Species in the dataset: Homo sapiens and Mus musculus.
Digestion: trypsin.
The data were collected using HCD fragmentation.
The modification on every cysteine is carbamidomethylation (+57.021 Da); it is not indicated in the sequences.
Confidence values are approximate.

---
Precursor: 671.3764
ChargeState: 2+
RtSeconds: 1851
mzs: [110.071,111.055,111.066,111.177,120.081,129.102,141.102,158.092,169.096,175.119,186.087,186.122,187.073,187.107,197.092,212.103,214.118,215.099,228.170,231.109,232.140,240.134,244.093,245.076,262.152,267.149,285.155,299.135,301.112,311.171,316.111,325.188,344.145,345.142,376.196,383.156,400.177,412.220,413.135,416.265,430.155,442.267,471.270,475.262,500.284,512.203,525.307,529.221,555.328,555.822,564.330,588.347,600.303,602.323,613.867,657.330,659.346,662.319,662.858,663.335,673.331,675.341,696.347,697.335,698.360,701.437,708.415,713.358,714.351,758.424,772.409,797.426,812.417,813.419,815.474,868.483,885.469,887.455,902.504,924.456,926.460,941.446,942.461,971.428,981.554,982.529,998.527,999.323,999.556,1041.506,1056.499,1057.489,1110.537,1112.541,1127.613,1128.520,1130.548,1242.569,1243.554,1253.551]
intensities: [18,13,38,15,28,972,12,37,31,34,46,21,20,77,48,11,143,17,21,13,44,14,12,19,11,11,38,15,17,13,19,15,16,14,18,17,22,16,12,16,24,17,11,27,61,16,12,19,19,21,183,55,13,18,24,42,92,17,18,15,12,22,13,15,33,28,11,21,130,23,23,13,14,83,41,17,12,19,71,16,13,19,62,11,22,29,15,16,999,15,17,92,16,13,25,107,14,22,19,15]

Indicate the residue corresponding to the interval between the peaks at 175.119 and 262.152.
Observed difference: 87.033. Matching residue: serine (S). Residue mass: 87.032.

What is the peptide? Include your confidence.
DVKPSNILVNSR (prob. 0.99)

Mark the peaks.
158.09 (y1-17), 175.12 (y1), 187.11 (a2), 197.09 (b2-18), 215.10 (b2), 262.15 (y2), 299.14 (internal-PSN), 325.19 (b3-18), 376.20 (y3), 412.22 (internal-PSNI), 475.26 (y4), 500.28 (y9^2), 525.31 (internal-PSNIL), 555.33 (y10-18^2), 555.82 (y10-17^2), 564.33 (y10^2), 588.35 (y5), 613.87 (y11^2), 662.86 (parent-17^2), 701.44 (y6), 815.47 (y7), 885.47 (y8-17), 902.50 (y8), 981.55 (y9-18), 982.53 (y9-17), 999.56 (y9)

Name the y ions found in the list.
y1, y2, y3, y4, y5, y6, y7, y8, y9, y10 and y11.

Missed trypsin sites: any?
Missed cleavages: none.